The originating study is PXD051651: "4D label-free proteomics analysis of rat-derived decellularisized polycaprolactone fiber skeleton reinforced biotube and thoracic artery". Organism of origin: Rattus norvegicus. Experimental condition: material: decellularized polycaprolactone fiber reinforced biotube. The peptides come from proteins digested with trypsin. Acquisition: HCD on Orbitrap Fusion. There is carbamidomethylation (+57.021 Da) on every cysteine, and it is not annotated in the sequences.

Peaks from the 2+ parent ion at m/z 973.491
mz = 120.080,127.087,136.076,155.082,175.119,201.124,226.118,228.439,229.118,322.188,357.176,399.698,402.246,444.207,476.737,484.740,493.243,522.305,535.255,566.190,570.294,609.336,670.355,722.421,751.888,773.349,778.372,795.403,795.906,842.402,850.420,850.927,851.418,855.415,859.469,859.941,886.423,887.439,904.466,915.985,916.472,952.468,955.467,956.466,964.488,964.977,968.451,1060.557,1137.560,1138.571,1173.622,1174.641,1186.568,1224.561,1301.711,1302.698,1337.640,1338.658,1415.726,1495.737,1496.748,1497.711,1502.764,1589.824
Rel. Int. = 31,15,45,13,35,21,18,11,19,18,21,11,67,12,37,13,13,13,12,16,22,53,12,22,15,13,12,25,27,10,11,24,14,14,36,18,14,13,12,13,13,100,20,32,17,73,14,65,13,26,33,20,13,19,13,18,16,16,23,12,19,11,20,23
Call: DLQSSNQLSNHISSLFR (high, 99%)
Molecular formula: C82H132N26O29 | Calculated monoisotopic mass: 1944.9654 Da | Bonds covered: 14 of 16 | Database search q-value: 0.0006 | Protein: Glucose-6-phosphate 1-dehydrogenase (G6pdx, P05370) | Residues: 176-192 | Order taken from the database: S9-N10, S14-L15
Assignments:
- 175.12: y(1) +R
- 322.19: y(2) +F
- 522.31: y(4) +SL
- 609.34: y(5) +S
- 722.42: y(6) +I
- 859.47: y(7) +H
- 1060.56: y(9) +SN
- 1173.62: y(10) +L
- 1301.71: y(11) +Q
- 1415.73: y(12) +N
- 1502.76: y(13) +S
- 751.89: y(13)++
- 1589.82: y(14) +S
- 795.40: y(14)++
- 915.99: y(16)++ +LQ
- 229.12: b(2) +DL
- 357.18: b(3) +Q
- 444.21: b(4) +S
- 773.35: b(7) +SNQ
- 886.42: b(8) +L
- 1224.56: b(11) +SNH
- 1337.64: b(12) +I
- 850.42: y(15)-H2O++
- 850.93: y(15)-NH3++
- 201.12: a(2)
- 964.49: precursor-H2O++
- 964.98: precursor-NH3++
- 120.08: imm. F
- 795.91: y(14)++ 13C